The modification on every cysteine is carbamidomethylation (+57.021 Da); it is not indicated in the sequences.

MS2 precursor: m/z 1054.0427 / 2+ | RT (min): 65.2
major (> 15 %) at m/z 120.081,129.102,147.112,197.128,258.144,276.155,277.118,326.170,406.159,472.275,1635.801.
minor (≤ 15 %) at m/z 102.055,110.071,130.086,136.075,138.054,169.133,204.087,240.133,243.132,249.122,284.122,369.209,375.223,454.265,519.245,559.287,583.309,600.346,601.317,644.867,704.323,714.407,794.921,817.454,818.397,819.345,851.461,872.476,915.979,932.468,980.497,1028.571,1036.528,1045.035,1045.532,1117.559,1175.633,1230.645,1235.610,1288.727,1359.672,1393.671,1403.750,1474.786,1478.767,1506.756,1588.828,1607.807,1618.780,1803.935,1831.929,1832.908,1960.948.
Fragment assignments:
imm E: 102.055
imm F: 120.081
y1-H2O+: 129.102
y1-NH3+: 130.086
y1+: 147.112
int(PV-CO): 169.133
int(PV): 197.128
int(EL): 243.132
a2+: 249.122
y2-H2O+: 258.144
y2+: 276.155
b2+: 277.118
int(EPV): 326.170
y3+: 375.223
b3+: 406.159
y4-H2O+: 454.265
y4+: 472.275
b4+: 519.245
y5-H2O+: 583.309
y5+: 601.317
y11++: 644.867
b6+: 704.323
y6+: 714.407
y14++: 794.921
b14++: 818.397
b7+: 819.345
y15++: 851.461
y8+: 872.476
y16++: 915.979
y17++: 980.497
y9+: 1028.571
parent-H2O++: 1045.035
parent-NH3++: 1045.532
y10+: 1175.633
b10+: 1235.610
y11+: 1288.727
b12+: 1393.671
y12+: 1403.750
y13+: 1474.786
a13+: 1478.767
b13+: 1506.756
y14+: 1588.828
a14+: 1607.807
b14-NH3+: 1618.780
b14+: 1635.801
a16+: 1803.935
b16+: 1831.929
b17+: 1960.948
Likeliest peptide: FEELNADLFRGTLEPVEK, firm, 99%
PTMs: none; Molecular formula: C95H147N23O31; Calculated mass: 2106.0633 Da; Explained intensity: 89%; Bond coverage: 16 of 17; Protein match: Heat shock-related 70 kDa protein 2 (HSPA2, P54652); Residues the ladder does not order: G11-T12

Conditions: Taxonomy: Homo sapiens. Sample conditions: material: ejaculated spermatozoa. Proteins were proteolysed with trypsin. The technique used to fragment the peptides was HCD.